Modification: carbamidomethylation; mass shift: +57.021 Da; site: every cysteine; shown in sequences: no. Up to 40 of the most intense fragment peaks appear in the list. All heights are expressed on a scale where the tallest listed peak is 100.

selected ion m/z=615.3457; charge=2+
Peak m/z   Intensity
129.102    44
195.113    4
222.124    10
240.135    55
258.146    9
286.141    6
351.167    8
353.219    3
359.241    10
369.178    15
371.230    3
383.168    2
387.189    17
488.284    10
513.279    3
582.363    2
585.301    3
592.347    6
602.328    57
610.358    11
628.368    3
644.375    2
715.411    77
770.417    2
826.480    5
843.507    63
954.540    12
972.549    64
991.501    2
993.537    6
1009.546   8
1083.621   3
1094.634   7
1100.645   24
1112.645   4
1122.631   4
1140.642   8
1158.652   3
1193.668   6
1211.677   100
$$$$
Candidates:
#1 EKEKLNERLA (prob. 0.99)
Modified residues: none
Elemental formula: C52H92N16O18
Mass error: -0.6 ppm
Backbone bonds with an ion: 8 of 9
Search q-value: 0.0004
Cleavage: one end was not made by the enzyme
Order not shown by the fragments: R8-L9
Marked peaks: 359.241 y3 | 488.284 y4 | 602.328 y5 | 715.411 y6 | 843.507 y7 | 972.549 y8 | 1100.645 y9 | 258.146 b2 | 387.189 b3 | 628.368 b5 | 1140.642 b9 | 585.301 y5-NH3 | 826.480 y7-NH3 | 954.540 y8-H2O | 1083.621 y9-NH3 | 240.135 b2-H2O | 369.178 b3-H2O | 610.358 b5-H2O | 1009.546 b8-H2O | 1122.631 b9-H2O | 1112.645 a9 | 353.219 internal EKL-H2O | 371.230 internal EKL | 513.279 internal LNER

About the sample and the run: Sampled organism(s): Caenorhabditis elegans. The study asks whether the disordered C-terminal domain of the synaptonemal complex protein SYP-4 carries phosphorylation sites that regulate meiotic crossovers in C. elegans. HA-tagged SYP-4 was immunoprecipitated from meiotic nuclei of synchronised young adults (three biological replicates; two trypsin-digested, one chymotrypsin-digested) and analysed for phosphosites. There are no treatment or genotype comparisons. Sample details: strain: syp-4::ha(ie29); gfp::cosa-1(meIs8); genotype: HA-tagged SYP-4, GFP-tagged COSA-1; material: meiotic nuclei from germline; time: young adult (48 hours after L1); medium: peptone-enriched nematode growth medium with E. coli OP50; treatment: bait: anti-HA antibody (SYP-4::HA); extract: anti-HA immunoprecipitation, in-gel digestion. The proteins had been digested by chymotrypsin.